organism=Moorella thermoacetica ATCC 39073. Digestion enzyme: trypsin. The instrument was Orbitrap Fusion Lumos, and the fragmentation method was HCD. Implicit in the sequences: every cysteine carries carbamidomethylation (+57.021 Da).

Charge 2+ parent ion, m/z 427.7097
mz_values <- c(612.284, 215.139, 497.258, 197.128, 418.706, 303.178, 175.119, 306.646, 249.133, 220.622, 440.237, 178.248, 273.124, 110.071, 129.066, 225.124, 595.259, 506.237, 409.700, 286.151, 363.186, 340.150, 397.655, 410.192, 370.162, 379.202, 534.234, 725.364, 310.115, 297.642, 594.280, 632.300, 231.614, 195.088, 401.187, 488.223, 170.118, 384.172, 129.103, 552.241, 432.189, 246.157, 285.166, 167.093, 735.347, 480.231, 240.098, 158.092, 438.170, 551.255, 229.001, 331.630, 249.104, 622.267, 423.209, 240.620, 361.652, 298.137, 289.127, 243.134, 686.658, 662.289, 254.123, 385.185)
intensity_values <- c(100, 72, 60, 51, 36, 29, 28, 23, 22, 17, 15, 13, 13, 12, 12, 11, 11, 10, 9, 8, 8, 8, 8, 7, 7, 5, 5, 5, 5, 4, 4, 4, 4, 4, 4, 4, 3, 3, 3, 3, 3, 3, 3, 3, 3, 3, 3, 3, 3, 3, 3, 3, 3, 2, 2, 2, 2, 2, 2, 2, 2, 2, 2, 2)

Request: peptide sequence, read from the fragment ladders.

With m/z 427.7097 and charge 2+, the precursor has a neutral mass of 853.405 Da.

y series from the C-terminal end, starting value H2O + H+ (19.018):
y1 175.119: +156.101 = R
y2 303.178: +128.059 = Q
y3 440.237: +137.059 = H
y4 497.258: +57.021 = G
y5 612.284: +115.026 = D
y6 725.364: +113.080 = L/I
Remainder from the last y ion to MH+: 129.05 = E

b series, N-terminal residue first, counted from a proton (1.007):
b2 243.134: +242.127 = a gap (could be E + L/I, or K + N, in either order)
b? 552.241: +309.107 = unidentified residues
Beyond the last b ion, up to the whole peptide (MH+, less water): 284.16 = a gap (could be Q + R, in either order)

Match: EIDGHQR, calculated mass 853.404 Da. Telling L from I takes more than these masses.

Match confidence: 0.99
Labelled peaks:
H immonium	110.07
y1-NH3	158.09
internal GH-CO	167.09
y1	175.12
internal GH	195.09
a2	215.14
b2-H2O	225.12
y4-NH3(2+)	240.62
b2	243.13
y4(2+)	249.13
y2-H2O	285.17
y2-NH3	286.15
y5-H2O(2+)	297.64
y2	303.18
y5(2+)	306.65
internal DGH	310.12
b3-H2O	340.15
y6(2+)	363.19
precursor-H2O(2+)	418.71
y3-NH3	423.21
internal DGHQ	438.17
y3	440.24
y4-NH3	480.23
y4	497.26
b5-H2O	534.23
b5	552.24
y5-H2O	594.28
y5-NH3	595.26
y5	612.28
b6-H2O	662.29
y6	725.36